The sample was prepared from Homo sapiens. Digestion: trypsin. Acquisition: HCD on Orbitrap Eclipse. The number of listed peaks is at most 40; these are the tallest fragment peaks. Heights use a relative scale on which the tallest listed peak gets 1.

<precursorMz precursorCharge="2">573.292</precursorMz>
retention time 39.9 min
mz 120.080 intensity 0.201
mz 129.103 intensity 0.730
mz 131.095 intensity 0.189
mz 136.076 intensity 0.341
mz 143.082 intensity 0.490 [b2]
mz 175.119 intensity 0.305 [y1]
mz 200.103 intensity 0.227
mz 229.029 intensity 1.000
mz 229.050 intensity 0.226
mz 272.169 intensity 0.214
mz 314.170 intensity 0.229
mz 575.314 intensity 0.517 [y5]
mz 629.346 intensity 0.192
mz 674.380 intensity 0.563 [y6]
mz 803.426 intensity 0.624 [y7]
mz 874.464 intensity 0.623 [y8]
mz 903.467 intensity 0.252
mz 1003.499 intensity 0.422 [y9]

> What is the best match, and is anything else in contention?
* AAEAEVELSAR (confidence 0.99)

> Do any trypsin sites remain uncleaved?
There are none.

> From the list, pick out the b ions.
b2.

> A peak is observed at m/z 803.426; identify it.
m/z 803.426 represents y7, namely the last 7 residues (EVELSAR), charge 1+.